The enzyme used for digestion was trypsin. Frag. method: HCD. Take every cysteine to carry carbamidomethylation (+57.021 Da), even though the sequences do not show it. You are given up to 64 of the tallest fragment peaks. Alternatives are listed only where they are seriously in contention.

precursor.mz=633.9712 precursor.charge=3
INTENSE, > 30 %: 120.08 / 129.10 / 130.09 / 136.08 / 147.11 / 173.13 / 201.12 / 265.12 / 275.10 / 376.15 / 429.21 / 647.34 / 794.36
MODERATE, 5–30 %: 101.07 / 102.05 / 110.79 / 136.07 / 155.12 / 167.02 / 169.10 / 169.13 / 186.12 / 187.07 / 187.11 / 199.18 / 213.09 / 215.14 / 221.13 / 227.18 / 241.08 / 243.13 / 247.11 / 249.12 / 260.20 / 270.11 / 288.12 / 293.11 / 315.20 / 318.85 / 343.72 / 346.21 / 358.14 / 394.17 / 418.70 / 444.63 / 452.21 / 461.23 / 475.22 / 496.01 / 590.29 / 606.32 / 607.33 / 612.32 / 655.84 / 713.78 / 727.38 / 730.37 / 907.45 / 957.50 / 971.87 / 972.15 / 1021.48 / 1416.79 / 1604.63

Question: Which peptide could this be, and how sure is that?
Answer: EYTVGETVNLM(+15.99)SVDAQK [confident, 99%]

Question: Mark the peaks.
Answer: 101.07 -> imm(Q) | 102.05 -> a1 | 129.10 -> y1-H2O | 130.09 -> y1-NH3 | 136.08 -> imm(Y) | 147.11 -> y1 | 169.10 -> SV-H2O internal | 173.13 -> TV-CO internal | 187.07 -> GE internal | 187.11 -> SV internal | 201.12 -> TV internal | 265.12 -> a2 | 270.11 -> GET-H2O internal | 275.10 -> b2-H2O | 288.12 -> GET internal | 293.11 -> b2 | 346.21 -> y3 | 376.15 -> b3-H2O | 394.17 -> b3 | 461.23 -> y4 | 475.22 -> b4-H2O | 647.34 -> y6 | 730.37 -> y7-CH4SO | 794.36 -> y7 | 907.45 -> y8 | 957.50 -> y9-CH4SO | 1021.48 -> y9